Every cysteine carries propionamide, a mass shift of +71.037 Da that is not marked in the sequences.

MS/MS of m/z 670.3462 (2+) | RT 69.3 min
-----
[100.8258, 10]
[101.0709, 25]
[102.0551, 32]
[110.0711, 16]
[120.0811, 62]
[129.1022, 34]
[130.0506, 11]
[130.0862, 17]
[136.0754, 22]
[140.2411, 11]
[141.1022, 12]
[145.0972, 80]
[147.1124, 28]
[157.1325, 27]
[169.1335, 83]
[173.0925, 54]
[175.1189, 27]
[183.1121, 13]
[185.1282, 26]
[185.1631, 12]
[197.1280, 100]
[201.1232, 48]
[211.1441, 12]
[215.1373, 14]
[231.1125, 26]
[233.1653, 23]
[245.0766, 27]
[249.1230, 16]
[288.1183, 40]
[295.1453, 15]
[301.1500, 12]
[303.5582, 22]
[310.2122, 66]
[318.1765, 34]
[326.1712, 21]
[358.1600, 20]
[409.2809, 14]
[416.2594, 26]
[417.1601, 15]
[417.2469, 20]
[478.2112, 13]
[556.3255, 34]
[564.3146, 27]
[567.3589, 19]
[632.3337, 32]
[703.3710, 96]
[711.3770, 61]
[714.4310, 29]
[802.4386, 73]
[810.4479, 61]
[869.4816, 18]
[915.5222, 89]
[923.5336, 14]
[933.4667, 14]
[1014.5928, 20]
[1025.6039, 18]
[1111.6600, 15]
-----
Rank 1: TADELVFFVNGK, 0.99
Mods: none
Molecular formula: C62H94N14O19
Mass error: -3.1 ppm
Matched intensity: 34%
Bonds covered: 9 of 11
From protein: Xanthine dehydrogenase/oxidase (XDH, P80457)
Protein positions: 2-13
Protein's organism: Bos taurus
Precursor neutral mass: 1338.678 Da
Residues whose order the peaks leave open: T1-A2, N10-G11
Marked peaks: 102.0551 imm E; 120.0811 imm F; 129.1022 y1-H2O; 130.0862 y1-NH3; 145.0972 a2; 147.1124 y1; 173.0925 b2; 288.1183 b3; 301.1500 y3-NH3; 318.1765 y3; 358.1600 int. DEL; 417.1601 b4; 417.2469 y4; 564.3146 y5; 711.3770 y6; 810.4479 y7; 923.5336 y8
Likely also present: DIPVLVATDVAAR (2+), giving 175.1189 y1; 326.1712 b3; 416.2594 y4; 632.3337 y6; 703.3710 y7; 802.4386 y8; 915.5222 y9; 1014.5928 y10

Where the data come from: The biological source of the sample is Bos taurus. Peptides were produced with trypsin as the protease. Mass spectrometer: Q Exactive HF.